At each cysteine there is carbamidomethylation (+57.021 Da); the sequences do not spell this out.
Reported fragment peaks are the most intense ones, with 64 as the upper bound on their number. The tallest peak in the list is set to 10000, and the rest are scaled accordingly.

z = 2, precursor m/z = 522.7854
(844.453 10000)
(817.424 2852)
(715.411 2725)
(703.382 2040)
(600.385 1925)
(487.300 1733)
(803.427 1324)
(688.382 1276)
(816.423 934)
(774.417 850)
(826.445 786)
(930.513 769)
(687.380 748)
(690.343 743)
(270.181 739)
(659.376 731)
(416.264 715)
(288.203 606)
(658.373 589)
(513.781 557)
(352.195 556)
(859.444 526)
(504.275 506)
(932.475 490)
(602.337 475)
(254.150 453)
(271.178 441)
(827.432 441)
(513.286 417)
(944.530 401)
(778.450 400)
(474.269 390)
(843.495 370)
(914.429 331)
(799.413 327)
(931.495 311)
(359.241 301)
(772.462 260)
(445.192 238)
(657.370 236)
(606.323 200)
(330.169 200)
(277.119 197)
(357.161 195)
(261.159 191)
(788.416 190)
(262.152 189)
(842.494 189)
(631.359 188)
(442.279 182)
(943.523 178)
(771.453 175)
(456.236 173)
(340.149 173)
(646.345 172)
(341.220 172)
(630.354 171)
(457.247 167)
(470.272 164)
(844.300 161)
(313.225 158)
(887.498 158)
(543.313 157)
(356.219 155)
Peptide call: TVEDLAQLR
Chance of being right: 0.99
PTMs: none | Precursor mass error: -4.7 ppm | Explained intensity: 46% | Backbone bonds with an ion: 7 of 8 | Protein: Tol-pal system protein YbgF (ygbF, Q1D227) | Protein positions: 132-140 | Organism: Myxococcus xanthus | Neutral mass: 1043.556 Da | Order not shown by the fragments: L8-R9
What each peak is:
y2	288.203
y3	416.264
y4	487.300
y5	600.385
y6	715.411
y7	844.453
y8	943.523
b3	330.169
b4	445.192
y2-NH3	271.178
y4-NH3	470.272
y7-H2O	826.445
y7-NH3	827.432
precursor-H2O++	513.781

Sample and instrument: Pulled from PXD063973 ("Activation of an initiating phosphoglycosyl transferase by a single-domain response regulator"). The specimen is from Myxococcus xanthus DK 1622. The digestion used trypsin. Spectra were recorded on Orbitrap Exploris 480 using HCD fragmentation.